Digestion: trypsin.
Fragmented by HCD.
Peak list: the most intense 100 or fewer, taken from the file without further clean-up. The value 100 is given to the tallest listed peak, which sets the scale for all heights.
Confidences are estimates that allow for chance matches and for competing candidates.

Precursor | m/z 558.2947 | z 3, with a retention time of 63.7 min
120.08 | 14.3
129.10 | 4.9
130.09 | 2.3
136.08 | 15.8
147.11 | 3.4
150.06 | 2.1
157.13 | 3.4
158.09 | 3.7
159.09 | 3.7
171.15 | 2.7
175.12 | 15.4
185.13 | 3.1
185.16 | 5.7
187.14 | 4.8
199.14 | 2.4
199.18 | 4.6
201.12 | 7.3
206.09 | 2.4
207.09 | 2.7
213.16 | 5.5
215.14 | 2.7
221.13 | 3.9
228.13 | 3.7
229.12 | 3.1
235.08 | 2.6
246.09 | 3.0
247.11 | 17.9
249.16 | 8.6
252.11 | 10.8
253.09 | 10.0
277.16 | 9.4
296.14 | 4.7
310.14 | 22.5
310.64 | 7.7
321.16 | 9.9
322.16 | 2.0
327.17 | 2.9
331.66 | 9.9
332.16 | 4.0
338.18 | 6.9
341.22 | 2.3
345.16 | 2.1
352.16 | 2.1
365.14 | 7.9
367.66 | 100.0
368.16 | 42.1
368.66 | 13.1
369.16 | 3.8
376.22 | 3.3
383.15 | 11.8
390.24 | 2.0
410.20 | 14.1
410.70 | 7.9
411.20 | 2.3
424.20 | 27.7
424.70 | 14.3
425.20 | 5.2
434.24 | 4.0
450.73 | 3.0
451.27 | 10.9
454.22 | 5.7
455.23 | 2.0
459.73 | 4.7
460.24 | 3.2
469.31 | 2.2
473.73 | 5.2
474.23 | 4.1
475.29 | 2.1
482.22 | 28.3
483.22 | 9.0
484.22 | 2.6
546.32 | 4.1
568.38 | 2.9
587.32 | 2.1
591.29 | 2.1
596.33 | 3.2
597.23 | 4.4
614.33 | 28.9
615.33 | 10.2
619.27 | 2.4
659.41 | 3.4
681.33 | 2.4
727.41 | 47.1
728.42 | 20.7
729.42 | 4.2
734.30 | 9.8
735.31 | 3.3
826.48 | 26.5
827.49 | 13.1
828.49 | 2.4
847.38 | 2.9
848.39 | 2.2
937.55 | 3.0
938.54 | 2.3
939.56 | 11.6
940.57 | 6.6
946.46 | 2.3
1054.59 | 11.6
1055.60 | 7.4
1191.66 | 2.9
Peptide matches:
1. HNMVHDLVLYLYR [99%]
Modifications: none | Calculated mass: 1671.8555 Da | Error: +4.0 ppm | Intensity explained: 80% | Measured neutral mass: 1671.862 Da
Peak assignments:
  136.08 imm(Y)
  158.09 y1-NH3
  175.12 y1
  185.16 int(LV-CO)
  201.12 int(DL-CO)
  213.16 int(LV)
  229.12 int(DL)
  235.08 b2-NH3
  246.09 int(NM)
  249.16 int(LY-CO)
  252.11 b2
  253.09 int(HD)
  277.16 int(LY)
  310.14 b5 2+
  310.64 b5 2+ 13C
  321.16 y2-NH3
  322.16 y2-NH3 13C
  338.18 y2
  345.16 int(NMV)
  352.16 int(VHD)
  365.14 b3-H2O
  367.66 b6 2+
  368.16 b6 2+ 13C
  368.66 b6 2+ 13C2
  369.16 b6 2+ 13C3
  376.22 int(VLY)
  383.15 b3
  390.24 int(LYL)
  424.20 b7 2+
  424.70 b7 2+ 13C
  425.20 b7 2+ 13C2
  434.24 y3-NH3
  451.27 y3
  454.22 a4
  455.23 a4 13C
  473.73 b8 2+
  474.23 b8 2+ 13C
  482.22 b4
  483.22 b4 13C
  587.32 y9-H2O 2+
  591.29 a5
  596.33 y9 2+
  614.33 y4
  615.33 y4 13C
  619.27 b5
  727.41 y5
  728.42 y5 13C
  729.42 y5 13C2
  734.30 b6
  735.31 b6 13C
  826.48 y6
  827.49 y6 13C
  828.49 y6 13C2
  847.38 b7
  848.39 b7 13C
  939.56 y7
  940.57 y7 13C
  946.46 b8
  1054.59 y8
  1055.60 y8 13C
  1191.66 y9